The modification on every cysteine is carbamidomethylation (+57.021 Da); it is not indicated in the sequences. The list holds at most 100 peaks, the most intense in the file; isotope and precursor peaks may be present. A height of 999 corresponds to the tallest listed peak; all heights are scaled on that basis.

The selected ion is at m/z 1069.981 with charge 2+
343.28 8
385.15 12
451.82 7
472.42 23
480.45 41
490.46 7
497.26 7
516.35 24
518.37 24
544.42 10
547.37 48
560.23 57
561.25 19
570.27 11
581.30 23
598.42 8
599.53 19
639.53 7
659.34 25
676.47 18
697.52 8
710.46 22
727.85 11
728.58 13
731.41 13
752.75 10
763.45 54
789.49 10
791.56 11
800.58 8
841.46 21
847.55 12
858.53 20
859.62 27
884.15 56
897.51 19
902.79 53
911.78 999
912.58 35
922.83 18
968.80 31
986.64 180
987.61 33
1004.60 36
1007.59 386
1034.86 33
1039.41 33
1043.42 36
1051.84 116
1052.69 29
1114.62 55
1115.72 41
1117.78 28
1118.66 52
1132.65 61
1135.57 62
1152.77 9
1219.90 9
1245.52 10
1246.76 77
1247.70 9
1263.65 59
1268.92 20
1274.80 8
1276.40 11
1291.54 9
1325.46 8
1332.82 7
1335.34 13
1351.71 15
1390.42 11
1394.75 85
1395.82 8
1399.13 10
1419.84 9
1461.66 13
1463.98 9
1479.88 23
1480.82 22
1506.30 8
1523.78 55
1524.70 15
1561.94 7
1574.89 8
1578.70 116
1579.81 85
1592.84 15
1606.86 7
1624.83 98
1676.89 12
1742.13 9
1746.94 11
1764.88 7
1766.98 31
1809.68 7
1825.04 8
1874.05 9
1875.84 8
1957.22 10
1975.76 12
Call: QGESITEMQQPFSEGDEVK, very strong
Modifications: none
Matched intensity: 35%
Bonds covered: 8 of 18
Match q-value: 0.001
Protein match: DNA topoisomerase 3 (topB, Q99S17)
Location: 431-449
Protein's organism: Staphylococcus aureus
Order taken from the database: Q1-I5, P11-F12, S13-E14, G15-K19
Matched peaks: y4-H2O = 472.42 | y5 = 547.37 | y6-NH3 = 659.34 | y7 = 763.45 | b9-H2O = 986.64 | b9 = 1004.60 | y9 = 1007.59 | b10-H2O = 1114.62 | y10-NH3 = 1118.66 | b10 = 1132.65 | y10 = 1135.57 | y11-NH3 = 1246.76 | y11-NH3+i = 1247.70 | y11 = 1263.65 | y12 = 1394.75 | y12+i = 1395.82 | y13 = 1523.78 | y13+i = 1524.70 | y14 = 1624.83

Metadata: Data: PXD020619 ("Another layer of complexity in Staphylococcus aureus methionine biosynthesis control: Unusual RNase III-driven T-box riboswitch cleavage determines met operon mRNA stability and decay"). The sample is from Staphylococcus aureus subsp. aureus str. Newman. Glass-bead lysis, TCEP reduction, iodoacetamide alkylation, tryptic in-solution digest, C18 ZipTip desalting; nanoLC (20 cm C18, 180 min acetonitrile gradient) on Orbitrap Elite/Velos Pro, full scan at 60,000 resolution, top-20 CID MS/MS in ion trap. The sample: strain: Newman; material: cells; medium: chemically defined medium without methionine; treatment: methionine addition after methionine deprivation; dose: 10 mM methionine. Protease: trypsin. Fragment m/z values are accurate only to about 0.5.